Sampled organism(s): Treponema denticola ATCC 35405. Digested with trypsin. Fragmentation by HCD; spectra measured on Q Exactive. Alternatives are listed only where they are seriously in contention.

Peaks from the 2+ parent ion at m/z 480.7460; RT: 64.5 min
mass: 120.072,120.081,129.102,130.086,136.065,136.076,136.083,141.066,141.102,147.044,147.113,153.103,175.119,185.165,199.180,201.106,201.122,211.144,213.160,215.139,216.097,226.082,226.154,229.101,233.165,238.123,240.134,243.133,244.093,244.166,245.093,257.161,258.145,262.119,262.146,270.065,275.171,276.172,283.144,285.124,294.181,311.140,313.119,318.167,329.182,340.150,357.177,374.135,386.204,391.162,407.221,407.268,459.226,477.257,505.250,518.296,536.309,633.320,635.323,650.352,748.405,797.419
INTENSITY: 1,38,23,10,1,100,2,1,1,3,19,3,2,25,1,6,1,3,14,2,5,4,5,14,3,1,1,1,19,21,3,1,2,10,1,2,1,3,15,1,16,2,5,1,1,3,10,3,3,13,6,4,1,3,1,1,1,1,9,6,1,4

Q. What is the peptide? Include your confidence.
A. YFNELFK
Estimated confidence: 0.99

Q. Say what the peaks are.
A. 120.081 Imm-F | 129.102 y1-H2O | 130.086 y1-NH3 | 136.076 Imm-Y | 147.113 y1 | 215.139 internal-EL-CO | 216.097 internal-NE-CO | 226.082 internal-NE-H2O | 243.133 internal-EL | 244.093 internal-NE | 262.119 internal-FN | 276.172 y2-H2O | 283.144 a2 | 294.181 y2 | 311.140 b2 | 357.177 internal-NEL | 391.162 internal-FNE | 407.268 y3 | 518.296 y4-H2O | 536.309 y4 | 633.320 y5-NH3 | 650.352 y5 | 797.419 y6

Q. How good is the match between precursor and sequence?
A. theoretical_mz=480.7449; error=+2.3 ppm.

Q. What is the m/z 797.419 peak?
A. The ion observed at m/z 797.419 is y6. It represents the last 6 residues (FNELFK), charge 1+.